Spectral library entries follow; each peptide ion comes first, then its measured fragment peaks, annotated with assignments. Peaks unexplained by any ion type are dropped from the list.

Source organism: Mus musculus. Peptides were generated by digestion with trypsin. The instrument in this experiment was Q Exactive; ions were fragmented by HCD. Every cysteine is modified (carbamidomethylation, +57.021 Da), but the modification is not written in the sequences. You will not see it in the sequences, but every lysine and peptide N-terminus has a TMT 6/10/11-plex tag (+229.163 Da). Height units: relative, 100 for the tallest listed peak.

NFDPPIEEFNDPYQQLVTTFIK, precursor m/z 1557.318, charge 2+
[120.08,5] (immonium F); [136.08,4] (immonium Y); [183.15,4] (internal PI-CO); [211.14,1] (internal PI); [230.17,31] (whole tag);
[233.13,6] (internal PY-CO); [257.12,1] (internal QQ); [261.12,2] (internal PY); [308.20,2] (internal PPI); [316.22,8] (a1);
[340.19,2] (internal PIE); [344.21,26] (b1); [376.28,17] (y1); [389.18,4] (internal PYQ); [437.24,4] (internal PPIE);
[463.29,12] (a2); [489.36,7] (y2); [491.28,12] (b2); [517.24,2] (internal PYQQ); [566.29,2] (internal PPIEE);
[588.30,2] (b3-H2O); [589.28,5] (b3-NH3); [606.31,100] (b3); [630.32,1] (internal PYQQL); [636.43,6] (y3);
[703.36,3] (b4); [737.48,3] (y4); [838.52,5] (y5); [913.50,2] (b6); [937.60,3] (y6);
[1547.72,1] (b11); [1566.90,1] (y11); [1567.91,2] (y11 13C)
Probability: 99%

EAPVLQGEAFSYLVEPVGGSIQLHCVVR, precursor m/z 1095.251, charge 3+
[101.07,3] (immonium Q); [110.07,4] (immonium H); [120.08,25] (immonium F); [136.08,34] (immonium Y); [169.13,13] (internal PV-CO);
[175.12,13] (y1); [186.09,3] (internal QG); [187.07,16] (internal GE); [191.12,3] (internal AF-CO); [197.13,4] (internal PV);
[201.09,8] (internal EA); [217.10,4] (internal FS-H2O); [219.11,3] (internal AF); [230.17,13] (whole tag); [235.11,3] (internal FS);
[242.15,22] (internal LQ); [258.11,18] (internal GEA); [277.16,3] (internal YL); [297.12,3] (internal QGE-H2O); [315.13,8] (internal QGE);
[359.21,16] (b1); [386.17,4] (internal QGEA); [430.25,27] (b2); [533.29,11] (y4); [598.37,15] (a4);
[613.33,4] (y11²⁺); [624.33,3] (internal PVLQGE); [626.37,100] (b4); [670.34,15] (y5); [739.45,53] (b5);
[783.43,4] (y6); [867.51,37] (b6); [911.49,9] (y7); [924.53,3] (b7); [1024.57,3] (y8);
[1025.59,8] (a8); [1053.58,16] (b8); [1124.61,10] (b9); [1125.62,12] (b9 13C); [1225.65,8] (y11);
[1324.71,4] (y12); [1340.70,4] (b11-H2O); [1421.77,19] (y13); [1422.78,23] (y13 13C)
Probability: 99%